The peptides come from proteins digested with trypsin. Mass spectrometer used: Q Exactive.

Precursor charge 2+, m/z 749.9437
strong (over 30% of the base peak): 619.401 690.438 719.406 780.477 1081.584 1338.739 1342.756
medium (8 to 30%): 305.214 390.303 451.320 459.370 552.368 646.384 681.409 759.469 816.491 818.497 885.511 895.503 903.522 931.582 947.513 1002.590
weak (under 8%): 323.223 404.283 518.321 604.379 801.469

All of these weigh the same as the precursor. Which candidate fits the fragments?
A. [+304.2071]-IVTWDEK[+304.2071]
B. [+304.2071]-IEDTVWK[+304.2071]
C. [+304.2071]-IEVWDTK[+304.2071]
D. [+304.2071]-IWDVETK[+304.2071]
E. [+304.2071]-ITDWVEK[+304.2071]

D ([+304.2071]-IWDVETK[+304.2071]).

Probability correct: 99%
Ions assigned: cleaved tag 305.214, a1 390.303, y1 451.320, y2 552.368, b2 604.379, y3 681.409, b3 719.406, y4 780.477, y5 895.503, b5 947.513, y6 1081.584